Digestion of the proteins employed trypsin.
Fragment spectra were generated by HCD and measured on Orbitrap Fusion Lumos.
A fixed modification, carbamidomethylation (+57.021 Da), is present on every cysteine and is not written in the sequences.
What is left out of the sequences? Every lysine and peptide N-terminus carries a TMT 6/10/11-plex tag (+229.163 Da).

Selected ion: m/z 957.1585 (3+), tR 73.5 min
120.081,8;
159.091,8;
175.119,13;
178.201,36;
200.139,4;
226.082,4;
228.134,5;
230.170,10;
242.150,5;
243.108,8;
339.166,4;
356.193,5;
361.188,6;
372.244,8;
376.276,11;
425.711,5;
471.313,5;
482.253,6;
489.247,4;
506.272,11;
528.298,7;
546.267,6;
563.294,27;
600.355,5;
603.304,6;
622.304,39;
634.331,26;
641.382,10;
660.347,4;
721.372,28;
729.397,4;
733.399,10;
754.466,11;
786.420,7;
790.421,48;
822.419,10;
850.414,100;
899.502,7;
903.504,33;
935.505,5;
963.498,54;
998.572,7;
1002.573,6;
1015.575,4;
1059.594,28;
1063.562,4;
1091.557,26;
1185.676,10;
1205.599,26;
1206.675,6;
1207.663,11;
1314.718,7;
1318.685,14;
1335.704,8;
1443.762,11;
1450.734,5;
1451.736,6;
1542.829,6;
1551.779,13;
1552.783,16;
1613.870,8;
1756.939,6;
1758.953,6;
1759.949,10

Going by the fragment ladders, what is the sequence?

Precursor neutral mass is 2868.454 Da (m/z 957.1585, charge state 3+).

y series | from C-terminus | start H2O + H+ (19.018):
y1 175.119: +156.101 = R
y 506.272: +331.153 = residues left unassigned
y 563.294: +57.022 = G
y 634.331: +71.037 = A
y 733.399: +99.068 = V
y 790.421: +57.022 = G
y 903.504: +113.083 = L/I
y 1002.573: +99.069 = V
y 1059.594: +57.021 = G
y 1335.704: +276.110 = a gap (could be E + F, in either order)
y 1450.734: +115.030 = D
y 1551.779: +101.045 = T
From the last y ion to the whole peptide (MH+): 1317.68 = residues left unassigned

The b ladder begins at 1.007 (a proton) and is read from the N-terminus:
b 622.304: +621.297 = residues left unassigned
b 721.372: +99.068 = V
b 850.414: +129.042 = E
b 963.498: +113.084 = L/I
b 1091.557: +128.059 = Q
b 1205.599: +114.042 = N
b 1318.685: +113.086 = L/I

Result: (621.297 Da)VELQNLTD(276.110 Da)GVLGVAG(331.153 Da)R, incomplete where a mass is shown. L is written for L/I.

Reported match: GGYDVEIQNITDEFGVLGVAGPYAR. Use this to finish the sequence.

621.297 = [TMT6plex]-GGYD (calculated 621.296)
276.110 = EF (calculated 276.111)
331.153 = PYA (calculated 331.153)
Calculated mass 2868.450 Da; observed 2868.454 Da.

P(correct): 99%
Ions assigned: immonium F = 120.081, y1 = 175.119, NI-CO internal = 200.139, NI internal = 228.134, intact tag = 230.170, IQ internal = 242.150, QN internal = 243.108, IQN internal = 356.193, y4-NH3 = 489.247, y4 = 506.272, y5-NH3 = 546.267, y5 = 563.294, b4 = 622.304, y6 = 634.331, b5 = 721.372, y7 = 733.399, y8 = 790.421, a6 = 822.419, b6 = 850.414, y9 = 903.504, a7 = 935.505, b7 = 963.498, y10 = 1002.573, y11 = 1059.594, a8 = 1063.562, b8 = 1091.557, b9 = 1205.599, b10 = 1318.685, y13 = 1335.704, y14 = 1450.734, y14 isotope = 1451.736, y15 = 1551.779, y15 isotope = 1552.783